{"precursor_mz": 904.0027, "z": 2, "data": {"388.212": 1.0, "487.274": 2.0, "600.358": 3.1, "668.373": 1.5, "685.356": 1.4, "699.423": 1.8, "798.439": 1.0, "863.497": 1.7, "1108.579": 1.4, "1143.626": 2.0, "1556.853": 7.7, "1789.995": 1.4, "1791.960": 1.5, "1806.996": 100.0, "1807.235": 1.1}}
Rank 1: LHHVLVYFIQNQAPK, high
Calculated mass: 1805.9941 Da; Precursor mass error: -1.8 ppm; Share of listed intensity explained: 93%; Backbone bonds with an ion: 7 of 14; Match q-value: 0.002
Peaks accounted for: 1806.996 precursor; 1556.853 y13; 600.358 b5; 487.274 b4; 699.423 b6; 1108.579 y9; 685.356 y6; 388.212 b3; 798.439 y7

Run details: Sample: Mus musculus. Recorded for this sample: material: kidney. Enzymatic digestion was performed using trypsin. The mass spectrometer used for acquisition was timsTOF Pro. The peak lists were processed by MaxQuant, which moves fragments of known charge to their 1+ m/z.